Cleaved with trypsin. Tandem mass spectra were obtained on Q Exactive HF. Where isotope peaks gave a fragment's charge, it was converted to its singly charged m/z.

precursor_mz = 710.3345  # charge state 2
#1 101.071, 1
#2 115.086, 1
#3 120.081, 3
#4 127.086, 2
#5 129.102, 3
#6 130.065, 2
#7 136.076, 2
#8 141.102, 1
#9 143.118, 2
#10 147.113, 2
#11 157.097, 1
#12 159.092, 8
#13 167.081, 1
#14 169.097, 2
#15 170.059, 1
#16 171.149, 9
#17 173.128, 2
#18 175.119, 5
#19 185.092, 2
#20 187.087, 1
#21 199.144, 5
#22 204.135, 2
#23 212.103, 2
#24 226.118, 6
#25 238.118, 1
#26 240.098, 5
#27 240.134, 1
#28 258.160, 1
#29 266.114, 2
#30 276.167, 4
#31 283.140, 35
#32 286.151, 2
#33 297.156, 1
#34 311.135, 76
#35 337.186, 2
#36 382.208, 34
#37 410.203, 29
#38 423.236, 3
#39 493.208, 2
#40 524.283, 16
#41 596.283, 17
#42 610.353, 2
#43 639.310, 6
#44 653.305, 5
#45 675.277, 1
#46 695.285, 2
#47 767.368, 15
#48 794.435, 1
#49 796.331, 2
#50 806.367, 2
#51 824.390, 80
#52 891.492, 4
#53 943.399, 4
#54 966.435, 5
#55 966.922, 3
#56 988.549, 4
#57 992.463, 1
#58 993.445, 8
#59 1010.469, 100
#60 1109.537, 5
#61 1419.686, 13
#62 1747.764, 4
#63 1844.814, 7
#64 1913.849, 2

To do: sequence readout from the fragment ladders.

Since the precursor at m/z 710.3345 has charge 2+, its neutral mass is 1418.654 Da.

y-ion ladder, read starting at the C-terminus, from H2O plus a proton (19.018):
y1 175.119: +156.101 = R
y2 276.167: +101.048 = T
y3 423.236: +147.069 = F
y4 524.283: +101.047 = T
y5 639.310: +115.027 = D
y? 767.368: +128.058 = possibly Q, or A + G (order not shown)
y? 824.390: +57.022 = G
y? 1010.469: +186.079 = W
y? 1109.537: +99.068 = V
From the end of the y ladder to the whole peptide (MH+): 310.12 = possibly F + Y (order not shown)

b ions read from the N-terminal end; the starting point is a proton (1.007):
b? 240.098: +239.091 = residues not identified by this step
b? 311.135: +71.037 = A
b? 410.203: +99.068 = V
b? 596.283: +186.080 = W
b? 653.305: +57.022 = G

Combined: [239.091]AVWG[128.058]DTFTR. These steps give only the mass of each gap.

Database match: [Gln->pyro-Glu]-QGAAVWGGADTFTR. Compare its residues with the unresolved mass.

239.091 Da is [Gln->pyro-Glu]-QGA, whose residues add up to 239.091.
128.058 Da is GA, whose residues add up to 128.059.
Total: 1418.658 Da calculated, 1418.654 Da from the precursor.

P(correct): 0.99
Peak labels:
imm(Q) 101.071
imm(F) 120.081
imm(W) 159.092
y1 175.119
a3 212.103
b3 240.098
y2 276.167
a4 283.140
b4 311.135
a5 382.208
b5 410.203
y3 423.236
y4 524.283
b6 596.283
y5 639.310
b7 653.305
y7 767.368
y8 824.390
y9-H2O 992.463
y9-NH3 993.445
y9 1010.469
y10 1109.537